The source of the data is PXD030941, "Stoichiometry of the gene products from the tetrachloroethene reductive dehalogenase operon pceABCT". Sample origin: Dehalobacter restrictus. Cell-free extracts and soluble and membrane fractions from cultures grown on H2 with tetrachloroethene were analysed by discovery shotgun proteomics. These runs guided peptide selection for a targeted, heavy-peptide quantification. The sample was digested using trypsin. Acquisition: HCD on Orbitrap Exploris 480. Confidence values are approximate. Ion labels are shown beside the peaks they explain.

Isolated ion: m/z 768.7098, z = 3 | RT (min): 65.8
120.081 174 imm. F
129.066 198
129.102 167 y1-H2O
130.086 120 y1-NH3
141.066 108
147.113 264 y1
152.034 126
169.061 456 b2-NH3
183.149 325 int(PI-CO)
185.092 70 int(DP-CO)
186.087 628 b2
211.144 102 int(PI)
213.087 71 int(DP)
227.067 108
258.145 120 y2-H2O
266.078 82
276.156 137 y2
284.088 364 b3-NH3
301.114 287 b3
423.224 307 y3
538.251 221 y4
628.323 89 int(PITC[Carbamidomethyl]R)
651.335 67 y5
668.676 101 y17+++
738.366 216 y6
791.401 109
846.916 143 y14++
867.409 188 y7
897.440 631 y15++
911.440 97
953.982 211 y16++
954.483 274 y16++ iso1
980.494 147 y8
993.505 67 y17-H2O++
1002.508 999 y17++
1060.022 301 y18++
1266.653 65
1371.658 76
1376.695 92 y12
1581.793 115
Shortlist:
* GQDPITC[Carbamidomethyl]RPGEILESIDFEK | confident, 99%
Elemental formula: C99H158N26O35S; Monoisotopic mass: 2303.1104 Da; Precursor error: -1.2 ppm; Share of listed intensity explained: 87%; Bond coverage: 14 of 19; Species: Dehalobacter restrictus; Precursor neutral mass: 2303.108 Da; Residues the ladder does not order: G1-Q2, C7-R8, P9-I12